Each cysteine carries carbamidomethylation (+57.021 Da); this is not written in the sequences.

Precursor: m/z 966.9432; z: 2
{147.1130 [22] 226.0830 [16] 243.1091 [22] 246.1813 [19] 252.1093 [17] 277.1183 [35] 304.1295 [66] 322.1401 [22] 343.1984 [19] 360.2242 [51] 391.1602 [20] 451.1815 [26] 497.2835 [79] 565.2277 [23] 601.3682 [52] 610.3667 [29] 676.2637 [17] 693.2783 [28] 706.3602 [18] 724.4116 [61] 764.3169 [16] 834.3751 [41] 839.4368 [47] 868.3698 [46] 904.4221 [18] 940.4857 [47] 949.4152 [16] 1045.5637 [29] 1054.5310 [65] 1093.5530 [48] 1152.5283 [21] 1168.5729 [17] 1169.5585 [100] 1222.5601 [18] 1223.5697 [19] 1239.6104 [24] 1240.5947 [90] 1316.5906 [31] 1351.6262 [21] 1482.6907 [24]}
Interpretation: SSFENQAN[+0.9840]NTDNIHNVK [favoured, 80%]; or SSFENQANN[+0.9840]TDNIHNVK [outside chance, 15%]
Precursor neutral mass: 1931.872 Da
Annotation, assuming the first:
{147.1130 [22][y1] 226.0830 [16][unassigned] 243.1091 [22][internal NQ] 246.1813 [19][y2] 252.1093 [17][internal HN] 277.1183 [35][internal FE] 304.1295 [66][b3-H2O] 322.1401 [22][b3] 343.1984 [19][y3-NH3] 360.2242 [51][y3] 391.1602 [20][internal FEN] 451.1815 [26][b4] 497.2835 [79][y4] 565.2277 [23][b5] 601.3682 [52][unassigned] 610.3667 [29][y5] 676.2637 [17][b6-NH3] 693.2783 [28][b6] 706.3602 [18][unassigned] 724.4116 [61][y6] 764.3169 [16][b7] 834.3751 [41][unassigned] 839.4368 [47][y7] 868.3698 [46][unassigned] 904.4221 [18][unassigned] 940.4857 [47][y8] 949.4152 [16][unassigned] 1045.5637 [29][unassigned] 1054.5310 [65][y9] 1093.5530 [48][unassigned] 1152.5283 [21][y10-NH3] 1168.5729 [17][unassigned] 1169.5585 [100][y10] 1222.5601 [18][unassigned] 1223.5697 [19][y11-NH3] 1239.6104 [24][unassigned] 1240.5947 [90][y11] 1316.5906 [31][unassigned] 1351.6262 [21][y12-NH3] 1482.6907 [24][y13]}

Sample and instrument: The enzyme used for digestion was trypsin. Mass spectrometer: Q Exactive.